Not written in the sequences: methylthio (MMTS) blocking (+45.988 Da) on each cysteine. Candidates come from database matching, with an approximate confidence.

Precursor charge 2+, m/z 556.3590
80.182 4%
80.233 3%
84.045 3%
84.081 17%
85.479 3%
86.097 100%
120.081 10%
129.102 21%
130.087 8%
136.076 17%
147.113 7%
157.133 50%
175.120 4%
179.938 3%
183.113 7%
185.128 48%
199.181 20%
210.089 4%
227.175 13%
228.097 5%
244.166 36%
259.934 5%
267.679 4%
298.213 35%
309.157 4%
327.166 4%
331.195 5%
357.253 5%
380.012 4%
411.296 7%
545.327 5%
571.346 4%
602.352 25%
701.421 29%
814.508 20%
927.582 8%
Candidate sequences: {"AIILVGSTLPK": "99%"}
Modifications: none; Calculated mass: 1110.7012 Da; Mass error: +2.0 ppm; Cleavages seen: 8 of 10
Peak identities:
- 86.097: imm L/I
- 157.133: a2+
- 185.128: b2+
- 244.166: y2+
- 298.213: b3+
- 701.421: y7+
- 602.352: y6+
- 129.102: y1-H2O+
- 814.508: y8+
- 199.181: int. II-CO
- 84.081: imm K-NH3
- 227.175: int. II
- 927.582: y9+
- 130.087: y1-NH3+
- 411.296: b4+
- 147.113: y1+
- 545.327: y5+
- 357.253: y3+

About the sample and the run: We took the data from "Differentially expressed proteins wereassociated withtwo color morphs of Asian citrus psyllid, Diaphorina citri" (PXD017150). Derived from Diaphorina citri. The proteins were cleaved with trypsin. For these measurements the instrument was Q Exactive.